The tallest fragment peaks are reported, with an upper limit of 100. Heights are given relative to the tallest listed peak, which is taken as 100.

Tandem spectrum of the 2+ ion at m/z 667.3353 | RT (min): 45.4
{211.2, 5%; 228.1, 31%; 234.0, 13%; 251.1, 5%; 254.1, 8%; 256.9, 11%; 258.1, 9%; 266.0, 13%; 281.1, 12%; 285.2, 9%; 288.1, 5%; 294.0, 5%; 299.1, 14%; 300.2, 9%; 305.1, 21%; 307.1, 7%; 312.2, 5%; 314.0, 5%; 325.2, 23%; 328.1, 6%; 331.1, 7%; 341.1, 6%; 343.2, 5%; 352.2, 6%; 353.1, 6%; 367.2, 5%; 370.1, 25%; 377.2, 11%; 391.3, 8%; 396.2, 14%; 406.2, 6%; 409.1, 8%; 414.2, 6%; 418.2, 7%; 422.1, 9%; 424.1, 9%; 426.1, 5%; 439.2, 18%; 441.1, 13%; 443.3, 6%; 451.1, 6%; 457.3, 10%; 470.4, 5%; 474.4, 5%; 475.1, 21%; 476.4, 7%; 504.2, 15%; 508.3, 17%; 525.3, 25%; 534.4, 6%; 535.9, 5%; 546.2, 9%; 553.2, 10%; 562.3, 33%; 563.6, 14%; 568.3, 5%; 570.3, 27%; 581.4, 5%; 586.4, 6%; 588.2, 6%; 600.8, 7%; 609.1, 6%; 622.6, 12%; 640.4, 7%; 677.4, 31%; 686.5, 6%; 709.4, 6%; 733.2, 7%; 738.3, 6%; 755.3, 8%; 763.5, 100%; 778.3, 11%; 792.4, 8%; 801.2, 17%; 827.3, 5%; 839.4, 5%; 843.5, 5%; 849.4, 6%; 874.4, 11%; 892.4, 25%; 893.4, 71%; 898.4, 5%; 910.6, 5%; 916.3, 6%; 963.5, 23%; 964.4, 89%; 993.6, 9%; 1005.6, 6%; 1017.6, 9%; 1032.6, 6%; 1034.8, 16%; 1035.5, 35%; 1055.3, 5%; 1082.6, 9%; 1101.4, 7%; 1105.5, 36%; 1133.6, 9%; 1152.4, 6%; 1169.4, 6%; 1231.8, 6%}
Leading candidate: LNAAAESN(+0.98)SGLASK
Estimated confidence: 90%
PTMs: deamidation on N8
Molecular formula: C54H92N16O23
Calculated monoisotopic mass: 1332.6521 Da
Mass error: +2.9 ppm
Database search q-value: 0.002
Observed mass: 1332.656 Da
Annotation: 211.2: b2-NH3, 228.1: b2, 234.0: y2, 281.1: b3-H2O, 288.1: y3-NH3, 299.1: b3, 305.1: y3, 352.2: b4-H2O, 353.1: b4-NH3, 370.1: b4, 418.2: y4, 424.1: b5-NH3, 441.1: b5, 457.3: y5-H2O, 475.1: y5, 553.2: b6-NH3, 562.3: y6, 570.3: b6, 677.4: y7, 755.3: b8-NH3, 893.4: y9, 898.4: b10-H2O, 916.3: b10, 964.4: y10, 1035.5: y11, 1082.6: b12-H2O

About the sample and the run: Biological source: Leishmania donovani. The sample: strain: HU3; material: promastigote cells; time: mid-logarithmic growth phase; medium: RPMI with 10% fetal bovine serum and hemin. Cleavage enzyme: trypsin. The instrument in this experiment was LTQ Orbitrap Velos. Expect fragment mass errors of up to 0.5 m/z.